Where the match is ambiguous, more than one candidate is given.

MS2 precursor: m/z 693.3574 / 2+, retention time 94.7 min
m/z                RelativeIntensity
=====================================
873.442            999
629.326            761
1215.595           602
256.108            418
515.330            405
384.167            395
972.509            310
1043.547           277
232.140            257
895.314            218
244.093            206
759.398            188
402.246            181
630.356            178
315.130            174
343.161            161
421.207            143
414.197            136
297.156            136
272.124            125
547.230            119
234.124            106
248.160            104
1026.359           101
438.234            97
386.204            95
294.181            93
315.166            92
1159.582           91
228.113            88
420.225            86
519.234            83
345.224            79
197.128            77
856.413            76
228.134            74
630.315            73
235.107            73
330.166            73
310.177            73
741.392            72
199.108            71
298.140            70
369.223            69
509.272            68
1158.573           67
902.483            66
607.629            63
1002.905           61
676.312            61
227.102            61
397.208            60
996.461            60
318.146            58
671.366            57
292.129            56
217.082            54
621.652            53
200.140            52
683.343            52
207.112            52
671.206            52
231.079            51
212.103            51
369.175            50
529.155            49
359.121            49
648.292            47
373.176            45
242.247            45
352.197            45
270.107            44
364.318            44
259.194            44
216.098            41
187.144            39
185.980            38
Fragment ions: 232.14 is y2 +GR, 345.22 is y3 +I, 402.25 is y4 +G, 515.33 is y5 +L, 630.36 is y6 +D, 759.40 is y7 +E, 873.44 is y8 +N, 972.51 is y9 +V, 1043.55 is y10 +A, 1158.57 is y11 +D, 1215.60 is y12 +G, 228.13 is b3 +AVG, 343.16 is b4 +D, 414.20 is b5 +A, 741.39 is y7-H2O, 856.41 is y8-NH3, 200.14 is a3, 315.17 is a4, 386.20 is a5, 216.10 is int NE-CO, 244.09 is int NE, 272.12 is int VGD, 359.12 is int NED, 1159.58 is y11 isotope
Matches: {"AVGDAVNEDLGIGR": "99%"}
PTMs: none | Elemental formula: C57H96N18O22 | Monoisotopic mass: 1384.6947 Da | Intensity explained: 48% | Bond coverage: 11 of 13 | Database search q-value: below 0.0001 | Taxon: Chlorobaculum tepidum | Precursor neutral mass: 1384.700 Da | Order taken from the database: A1-V2, G13-R14

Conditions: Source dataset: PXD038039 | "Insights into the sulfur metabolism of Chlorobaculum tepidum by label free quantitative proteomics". Sampled organism(s): Chlorobaculum tepidum TLS. Experimental condition: material: whole cell lysate; time: 20 hours post incubation. Digestion of the proteins employed trypsin. The peptide ions were fragmented by HCD.